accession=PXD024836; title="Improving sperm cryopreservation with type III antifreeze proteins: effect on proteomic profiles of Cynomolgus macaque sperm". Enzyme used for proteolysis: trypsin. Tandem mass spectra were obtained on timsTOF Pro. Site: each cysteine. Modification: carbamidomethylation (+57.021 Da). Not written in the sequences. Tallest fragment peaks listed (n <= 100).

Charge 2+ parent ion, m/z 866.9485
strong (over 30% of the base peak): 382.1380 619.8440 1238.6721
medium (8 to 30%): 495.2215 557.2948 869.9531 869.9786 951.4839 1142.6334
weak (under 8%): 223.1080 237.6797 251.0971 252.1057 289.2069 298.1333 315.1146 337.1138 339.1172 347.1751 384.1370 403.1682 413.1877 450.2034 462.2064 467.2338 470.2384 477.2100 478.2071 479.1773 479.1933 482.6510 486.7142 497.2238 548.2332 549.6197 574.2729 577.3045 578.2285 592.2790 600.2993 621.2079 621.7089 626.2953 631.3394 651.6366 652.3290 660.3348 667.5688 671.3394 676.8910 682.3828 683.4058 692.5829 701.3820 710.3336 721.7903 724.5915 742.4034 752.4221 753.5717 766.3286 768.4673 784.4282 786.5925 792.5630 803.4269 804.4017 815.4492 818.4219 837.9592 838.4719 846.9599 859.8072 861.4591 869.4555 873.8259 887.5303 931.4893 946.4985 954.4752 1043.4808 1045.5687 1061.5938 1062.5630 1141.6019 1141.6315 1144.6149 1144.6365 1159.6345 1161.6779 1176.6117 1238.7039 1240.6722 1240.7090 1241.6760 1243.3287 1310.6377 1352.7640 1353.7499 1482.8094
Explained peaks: 557.2948 [y(5)], 671.3394 [y(6)], 784.4282 [y(7)], 931.4893 [y(8)], 1141.6315 [y(10)], 1238.7039 [y(11)], 619.8440 [y(11)(2+)], 1482.8094 [y(13)], 251.0971 [b(2)], 382.1380 [b(3)], 495.2215 [b(4)], 592.2790 [b(5)], 1062.5630 [b(9)], 1176.6117 [b(10)], 477.2100 [b(4)-H2O], 574.2729 [b(5)-H2O], 223.1080 [a(2)]
ID: SYMLPPLFLNPGDLR 99%
Modified residues: none
Monoisotopic mass: 1731.9018 Da
Error: -11.2 ppm
Backbone bonds with an ion: 8 of 14
Measured neutral mass: 1731.882 Da
Termini: one end was not made by the enzyme